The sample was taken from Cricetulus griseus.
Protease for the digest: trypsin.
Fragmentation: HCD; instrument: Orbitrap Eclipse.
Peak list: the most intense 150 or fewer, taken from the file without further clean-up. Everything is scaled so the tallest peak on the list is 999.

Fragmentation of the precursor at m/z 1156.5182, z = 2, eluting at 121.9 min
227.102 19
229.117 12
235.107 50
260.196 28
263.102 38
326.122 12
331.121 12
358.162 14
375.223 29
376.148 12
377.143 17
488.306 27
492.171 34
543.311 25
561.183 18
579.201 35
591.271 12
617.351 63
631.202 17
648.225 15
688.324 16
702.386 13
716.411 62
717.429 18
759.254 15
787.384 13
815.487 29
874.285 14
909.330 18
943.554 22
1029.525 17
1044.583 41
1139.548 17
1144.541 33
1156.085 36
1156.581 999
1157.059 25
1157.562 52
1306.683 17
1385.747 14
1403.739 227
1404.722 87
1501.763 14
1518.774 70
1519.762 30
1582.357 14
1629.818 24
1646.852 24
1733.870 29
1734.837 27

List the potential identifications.
DFNDSSQDPDFTQVVELDLK
Assignment confidence: highly likely, 90%
Other possibilities: none in contention

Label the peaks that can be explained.
y2 260.196, y3 375.223, y4 488.306, y5 617.351, y6 716.411, y7 815.487, y8 943.554, y9 1044.583, y11 1306.683, y12 1403.739, y12++ 702.386, y13 1518.774, y14 1646.852, y15 1733.870, b2 263.102, b3 377.143, b4 492.171, b5 579.201, b8 909.330, y12-H2O 1385.747, y13-NH3 1501.763, y14-NH3 1629.818, b5-H2O 561.183, b6-H2O 648.225, a2 235.107, VE internal 229.117, SQD internal 331.121, ELD internal 358.162, PDFTQV internal 688.324

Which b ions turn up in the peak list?
b2, b3, b4, b5 and b8.

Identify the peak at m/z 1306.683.
m/z 1306.683 represents y11, namely the last 11 residues (DFTQVVELDLK), charge 1+.